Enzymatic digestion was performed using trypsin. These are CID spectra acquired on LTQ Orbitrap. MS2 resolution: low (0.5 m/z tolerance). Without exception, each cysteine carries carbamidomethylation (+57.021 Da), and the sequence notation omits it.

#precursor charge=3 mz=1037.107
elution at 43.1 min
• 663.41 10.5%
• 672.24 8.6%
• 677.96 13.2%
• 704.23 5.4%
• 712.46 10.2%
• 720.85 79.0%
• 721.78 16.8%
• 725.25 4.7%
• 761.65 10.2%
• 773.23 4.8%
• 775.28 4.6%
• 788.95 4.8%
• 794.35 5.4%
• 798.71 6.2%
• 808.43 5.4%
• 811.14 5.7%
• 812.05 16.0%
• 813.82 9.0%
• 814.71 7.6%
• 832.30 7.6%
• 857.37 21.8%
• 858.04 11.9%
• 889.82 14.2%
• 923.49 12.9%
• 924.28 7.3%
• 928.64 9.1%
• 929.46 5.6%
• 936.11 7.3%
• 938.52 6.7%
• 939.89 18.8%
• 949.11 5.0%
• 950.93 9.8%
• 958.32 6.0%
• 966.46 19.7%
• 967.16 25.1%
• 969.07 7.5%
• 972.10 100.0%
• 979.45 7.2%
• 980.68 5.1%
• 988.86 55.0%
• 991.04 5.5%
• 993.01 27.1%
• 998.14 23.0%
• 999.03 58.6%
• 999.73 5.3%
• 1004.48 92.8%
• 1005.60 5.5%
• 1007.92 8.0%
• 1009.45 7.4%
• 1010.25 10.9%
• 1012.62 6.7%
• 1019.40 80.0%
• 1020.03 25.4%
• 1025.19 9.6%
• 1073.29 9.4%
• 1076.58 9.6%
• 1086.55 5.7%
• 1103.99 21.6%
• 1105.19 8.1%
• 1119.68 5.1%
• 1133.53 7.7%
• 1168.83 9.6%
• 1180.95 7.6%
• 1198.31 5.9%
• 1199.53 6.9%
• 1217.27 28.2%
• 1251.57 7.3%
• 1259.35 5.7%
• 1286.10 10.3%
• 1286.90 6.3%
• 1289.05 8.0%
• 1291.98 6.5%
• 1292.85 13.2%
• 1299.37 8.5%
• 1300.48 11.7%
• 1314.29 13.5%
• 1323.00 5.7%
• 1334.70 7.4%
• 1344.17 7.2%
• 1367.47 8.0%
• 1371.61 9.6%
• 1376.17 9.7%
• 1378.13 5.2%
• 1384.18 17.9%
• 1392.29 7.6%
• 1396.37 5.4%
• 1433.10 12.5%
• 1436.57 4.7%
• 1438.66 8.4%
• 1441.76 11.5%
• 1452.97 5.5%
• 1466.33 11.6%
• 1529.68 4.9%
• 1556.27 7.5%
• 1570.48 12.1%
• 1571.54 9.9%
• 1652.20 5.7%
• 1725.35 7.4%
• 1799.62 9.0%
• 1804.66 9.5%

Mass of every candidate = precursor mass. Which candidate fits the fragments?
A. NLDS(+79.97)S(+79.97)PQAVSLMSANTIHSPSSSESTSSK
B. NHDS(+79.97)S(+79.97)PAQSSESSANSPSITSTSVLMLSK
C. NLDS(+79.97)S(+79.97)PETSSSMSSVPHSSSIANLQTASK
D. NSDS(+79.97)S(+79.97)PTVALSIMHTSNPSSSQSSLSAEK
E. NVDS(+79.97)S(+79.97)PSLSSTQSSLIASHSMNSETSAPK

The answer is C. b and y ions matched: 11 for A, 6 for B, 20 for C, 4 for D and 4 for E.

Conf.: fairly high
Assigned peaks:
mz,ion
720.85,y14²⁺
761.65,y7 or y15-H2O²⁺
812.05,y24³⁺
813.82,y16²⁺
832.30,y8
857.37,y17²⁺
966.46,y19²⁺
999.03,y28³⁺
1004.48,precursor-H3PO4³⁺
1010.25,y20²⁺
1073.29,b9-H2O
1103.99,y22²⁺
1119.68,y11
1168.83,y23²⁺
1217.27,y24²⁺
1251.57,y25-H3PO4²⁺
1300.48,y25²⁺
1384.18,y26²⁺
1396.37,b12
1438.66,b27²⁺
1441.76,y27²⁺
1570.48,b14
1571.54,b14 iso1